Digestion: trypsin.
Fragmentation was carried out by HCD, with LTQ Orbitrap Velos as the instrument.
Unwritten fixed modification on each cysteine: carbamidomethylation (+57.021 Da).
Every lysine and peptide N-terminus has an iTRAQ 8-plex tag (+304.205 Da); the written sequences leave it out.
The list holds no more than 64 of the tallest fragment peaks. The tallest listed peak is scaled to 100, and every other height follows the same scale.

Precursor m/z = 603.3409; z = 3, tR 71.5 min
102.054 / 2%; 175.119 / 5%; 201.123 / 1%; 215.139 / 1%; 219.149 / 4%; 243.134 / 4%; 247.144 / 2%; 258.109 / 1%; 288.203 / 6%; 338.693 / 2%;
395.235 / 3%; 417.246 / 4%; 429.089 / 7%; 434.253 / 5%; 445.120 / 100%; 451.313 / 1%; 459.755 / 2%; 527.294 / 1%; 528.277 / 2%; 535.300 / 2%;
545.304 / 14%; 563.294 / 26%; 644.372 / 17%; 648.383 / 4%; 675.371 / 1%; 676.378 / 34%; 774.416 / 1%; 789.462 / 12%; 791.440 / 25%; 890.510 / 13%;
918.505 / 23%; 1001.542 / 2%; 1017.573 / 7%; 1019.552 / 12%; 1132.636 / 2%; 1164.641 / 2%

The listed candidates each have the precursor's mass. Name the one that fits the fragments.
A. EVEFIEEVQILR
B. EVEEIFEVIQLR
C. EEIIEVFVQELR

Candidate C. Matched b and y fragment ions: 3 for A, 5 for B and 16 for C.

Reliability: 99%
Peak identities: 676.38 b3 | 563.29 b2 | 791.44 y6 | 918.51 b5 | 644.37 y5 | 545.30 y4 | 890.51 y7 | 789.46 b4 | 1019.55 y8 | 1017.57 b6 | 288.20 y2 | 434.25 b1 | 175.12 y1 | 219.15 int. VF-CO | 417.25 y3 | 243.13 int. EI | 648.38 a3 | 247.14 int. VF | 1132.64 y9 | 528.28 y4-NH3 | 1001.54 y8-H2O | 535.30 a2 | 1164.64 b7 | 102.05 Imm-E | 215.14 int. EI-CO | 774.42 y6-NH3 | 527.29 y4-H2O | 258.11 int. QE